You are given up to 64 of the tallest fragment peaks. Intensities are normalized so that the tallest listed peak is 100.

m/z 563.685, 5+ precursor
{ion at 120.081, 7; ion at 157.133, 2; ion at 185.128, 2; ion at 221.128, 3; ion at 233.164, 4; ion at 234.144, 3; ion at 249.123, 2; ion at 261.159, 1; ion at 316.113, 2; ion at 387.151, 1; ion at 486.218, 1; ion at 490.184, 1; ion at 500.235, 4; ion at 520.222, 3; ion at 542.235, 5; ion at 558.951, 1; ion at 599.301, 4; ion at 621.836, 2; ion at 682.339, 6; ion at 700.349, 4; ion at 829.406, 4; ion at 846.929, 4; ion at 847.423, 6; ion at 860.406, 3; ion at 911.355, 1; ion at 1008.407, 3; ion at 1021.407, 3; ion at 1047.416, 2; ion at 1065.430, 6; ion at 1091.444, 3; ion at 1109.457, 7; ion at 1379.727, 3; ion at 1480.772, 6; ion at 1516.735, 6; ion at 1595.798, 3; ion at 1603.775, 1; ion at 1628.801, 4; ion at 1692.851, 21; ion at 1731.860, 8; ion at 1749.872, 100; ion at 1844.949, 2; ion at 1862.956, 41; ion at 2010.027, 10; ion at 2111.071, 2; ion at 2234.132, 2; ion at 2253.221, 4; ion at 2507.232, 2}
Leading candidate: LAAEDVTFIGPDTHAIQAMGDK[Carbamidomethyl]IESK, probability 5% or LAAEDVTFIGPDTH[Carbamidomethyl]AIQAMGDKIESK, probability 5% or LAAEDVTFIGPDTHAIQAM[Carbamidomethyl]GDKIESK, probability 5% or LAAEDVTFIGPDTHAIQAMGD[Carbamidomethyl]KIESK, probability 5%
Neutral mass: 2813.389 Da
Assigned peaks (top candidate):
234.144	y2
185.128	b2
500.235	b5
599.301	b6
700.349	b7
847.423	b8
682.339	b7-H2O
829.406	b8-H2O
157.133	a2
120.081	imm. F

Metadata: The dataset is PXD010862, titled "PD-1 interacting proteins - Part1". The sample originates from Mus musculus. Recorded for this sample: material: CD4+ effector T cells; extract: Strep-Tactin affinity purification of PD-1 complexes. Peptides were generated by digestion with trypsin. The measurements were made on Orbitrap Fusion Lumos. Fragment m/z values are singly charged equivalents where a charge could be assigned, and as recorded otherwise.